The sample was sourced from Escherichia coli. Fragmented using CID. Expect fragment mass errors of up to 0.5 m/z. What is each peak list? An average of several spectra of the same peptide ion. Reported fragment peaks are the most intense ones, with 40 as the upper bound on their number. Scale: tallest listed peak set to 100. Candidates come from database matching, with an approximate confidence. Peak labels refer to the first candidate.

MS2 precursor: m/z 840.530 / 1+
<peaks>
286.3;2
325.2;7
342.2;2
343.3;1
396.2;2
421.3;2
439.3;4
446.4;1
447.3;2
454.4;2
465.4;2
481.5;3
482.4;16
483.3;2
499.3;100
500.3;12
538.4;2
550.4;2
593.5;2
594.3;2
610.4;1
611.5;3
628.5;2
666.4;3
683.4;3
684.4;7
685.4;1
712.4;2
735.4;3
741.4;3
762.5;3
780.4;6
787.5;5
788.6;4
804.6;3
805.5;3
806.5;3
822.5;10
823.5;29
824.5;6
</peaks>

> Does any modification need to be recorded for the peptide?
Negative.

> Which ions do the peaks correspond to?
499.3 y_4, 500.3 y_4 isotope, 741.4 y_6, 822.5 p-H2O, 823.5 p-NH3

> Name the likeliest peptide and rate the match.
1) VIEPVKR | almost certain

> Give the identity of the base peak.
It is y_4 at m/z 499.3: the last 4 residues (PVKR), charge 1+.